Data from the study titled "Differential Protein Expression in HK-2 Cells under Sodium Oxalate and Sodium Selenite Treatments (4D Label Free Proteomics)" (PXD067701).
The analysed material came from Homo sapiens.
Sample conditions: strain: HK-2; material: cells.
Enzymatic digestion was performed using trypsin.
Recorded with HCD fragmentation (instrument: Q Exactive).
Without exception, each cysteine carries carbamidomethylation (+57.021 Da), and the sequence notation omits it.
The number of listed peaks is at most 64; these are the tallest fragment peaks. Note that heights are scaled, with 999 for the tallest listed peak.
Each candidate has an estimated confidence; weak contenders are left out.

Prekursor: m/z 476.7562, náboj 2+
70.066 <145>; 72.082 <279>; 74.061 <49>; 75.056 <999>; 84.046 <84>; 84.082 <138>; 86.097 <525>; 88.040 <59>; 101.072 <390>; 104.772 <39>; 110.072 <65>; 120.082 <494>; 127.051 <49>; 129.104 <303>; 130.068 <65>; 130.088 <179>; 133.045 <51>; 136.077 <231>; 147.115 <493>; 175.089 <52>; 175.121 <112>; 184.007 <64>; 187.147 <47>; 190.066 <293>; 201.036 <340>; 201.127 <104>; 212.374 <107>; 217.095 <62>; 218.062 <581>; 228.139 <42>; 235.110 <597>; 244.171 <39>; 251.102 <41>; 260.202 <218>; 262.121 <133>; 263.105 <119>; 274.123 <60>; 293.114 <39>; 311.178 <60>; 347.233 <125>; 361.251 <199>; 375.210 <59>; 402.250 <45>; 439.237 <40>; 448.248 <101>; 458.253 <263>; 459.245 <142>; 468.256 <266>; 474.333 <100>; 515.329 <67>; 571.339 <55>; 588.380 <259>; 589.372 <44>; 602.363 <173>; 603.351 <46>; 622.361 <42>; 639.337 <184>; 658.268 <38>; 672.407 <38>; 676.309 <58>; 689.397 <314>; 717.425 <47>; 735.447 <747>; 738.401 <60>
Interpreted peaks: 147.115 -> y1, 260.202 -> y2, 361.251 -> y3, 474.333 -> y4, 588.380 -> y5, 735.447 -> y6, 448.248 -> y7++, 218.062 -> b2, 129.104 -> y1-H2O, 130.088 -> y1-NH3, 717.425 -> y6-H2O, 439.237 -> y7-H2O++, 190.066 -> a2, 375.210 -> FNL internal, 74.061 -> immonium T, 84.082 -> immonium K-NH3, 86.097 -> immonium L/I, 120.082 -> immonium F, 133.045 -> immonium C(cam)
Peptide candidates:
#1 GCFNLTIK (99%)
Modifications: only the fixed ones
Formula: C42H69N11O12S
Calculated mass: 951.4848 Da
Matched intensity: 43%
Bonds covered: 7 of 7
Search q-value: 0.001
Organism: Homo sapiens
Termini: one end was not made by the enzyme
Order not shown by the fragments: none